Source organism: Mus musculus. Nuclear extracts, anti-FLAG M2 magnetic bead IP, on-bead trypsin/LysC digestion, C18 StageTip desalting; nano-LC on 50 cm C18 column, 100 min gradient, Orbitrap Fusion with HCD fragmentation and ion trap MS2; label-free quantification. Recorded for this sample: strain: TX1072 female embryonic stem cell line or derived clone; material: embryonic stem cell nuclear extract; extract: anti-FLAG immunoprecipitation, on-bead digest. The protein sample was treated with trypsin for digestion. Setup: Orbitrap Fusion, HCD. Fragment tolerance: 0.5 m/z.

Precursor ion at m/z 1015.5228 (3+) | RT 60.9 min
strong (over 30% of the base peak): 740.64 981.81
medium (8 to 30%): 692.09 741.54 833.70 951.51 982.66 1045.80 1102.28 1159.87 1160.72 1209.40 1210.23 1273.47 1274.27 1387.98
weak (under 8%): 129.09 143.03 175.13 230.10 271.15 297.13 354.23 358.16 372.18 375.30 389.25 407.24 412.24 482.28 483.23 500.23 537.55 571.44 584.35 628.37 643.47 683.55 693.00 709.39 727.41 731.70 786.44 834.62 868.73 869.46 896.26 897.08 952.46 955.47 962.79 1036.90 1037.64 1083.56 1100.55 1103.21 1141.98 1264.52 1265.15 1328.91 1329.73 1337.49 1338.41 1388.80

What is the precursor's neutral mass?
Using (m/z − 1.00728) × 3, the mass is 3043.547 Da.

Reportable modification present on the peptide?
Nope.

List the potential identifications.
AAQTQQVDLQPQAWPPPDTQVRVDTVR
Confidence in the match: very high

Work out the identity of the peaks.
b2: 143.03
y1: 175.13
b3: 271.15
b4-H2O: 354.23
y3-NH3: 358.16
b4: 372.18
y3: 375.30
b5-H2O: 482.28
b5-NH3: 483.23
b5: 500.23
y9++: 537.55
y5-H2O: 571.44
b6: 628.37
y11++: 643.47
y12++: 692.09
b7-H2O: 709.39
y13++: 740.64
y14++: 833.70
b9: 955.47
y17++: 981.81
y18++: 1045.80
b10: 1083.56
y19++: 1102.28
y20++: 1159.87
y21++: 1209.40
y22++: 1273.47
y23++: 1337.49
y24++: 1387.98

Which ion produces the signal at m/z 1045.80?
Ion: y18++. m/z: 1045.80. Corresponds to the last 18 residues (QPQAWPPPDTQVRVDTVR), charge 2+.